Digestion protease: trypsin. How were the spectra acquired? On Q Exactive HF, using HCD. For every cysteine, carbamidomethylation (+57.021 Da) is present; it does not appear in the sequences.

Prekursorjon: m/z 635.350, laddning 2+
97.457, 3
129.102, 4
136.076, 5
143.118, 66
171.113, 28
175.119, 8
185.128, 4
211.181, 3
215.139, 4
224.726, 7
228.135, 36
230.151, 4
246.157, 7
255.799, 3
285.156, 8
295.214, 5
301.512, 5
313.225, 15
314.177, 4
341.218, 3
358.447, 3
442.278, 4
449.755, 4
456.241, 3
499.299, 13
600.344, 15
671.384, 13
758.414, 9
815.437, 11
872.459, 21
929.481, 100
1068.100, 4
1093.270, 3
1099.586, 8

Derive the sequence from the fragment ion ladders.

A neutral mass of 1268.685 Da follows from the precursor at m/z 635.350 with charge 2+.

Stepping through the y ions from the C-terminus, beginning from water plus a proton (19.018):
y1 175.119: +156.101 = R
y2 246.157: +71.038 = A
y4 442.278: +196.121 = a gap consistent with P + V
y5 499.299: +57.021 = G
y6 600.344: +101.045 = T
y7 671.384: +71.040 = A
y8 758.414: +87.030 = S
y9 815.437: +57.023 = G
y10 872.459: +57.022 = G
y11 929.481: +57.022 = G
y13 1099.586: +170.105 = a gap consistent with A + V, or G + L/I
From the final y ion to the whole peptide (MH+): 170.11 = a gap consistent with A + V, or G + L/I

b series read N-terminus first; origin at a proton (1.007):
b2 171.113: +170.106 = a gap consistent with A + V, or G + L/I
b3 228.135: +57.022 = G
b4 341.218: +113.083 = L/I

That gives [170.106 Da]GLGGGSATG[196.121 Da]AR; these steps do not settle the rest. L stands for leucine or isoleucine, which have the same mass.

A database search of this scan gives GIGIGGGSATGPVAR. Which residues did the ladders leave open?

GI accounts for the 170.106 gap (calc. 170.106).
PV accounts for the 196.121 gap (calc. 196.121).
The peptide's calculated mass is 1268.684 Da.

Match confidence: 0.99
Fragment annotation:
y1: 175.12
y2: 246.16
y4: 442.28
y5: 499.30
y6: 600.34
y7: 671.38
y8: 758.41
y9: 815.44
y10: 872.46
y11: 929.48
y13: 1099.59
b2: 171.11
b3: 228.14
b4: 341.22
y11-H2O++: 456.24
a2: 143.12
a4: 313.23
int(GIGG): 285.16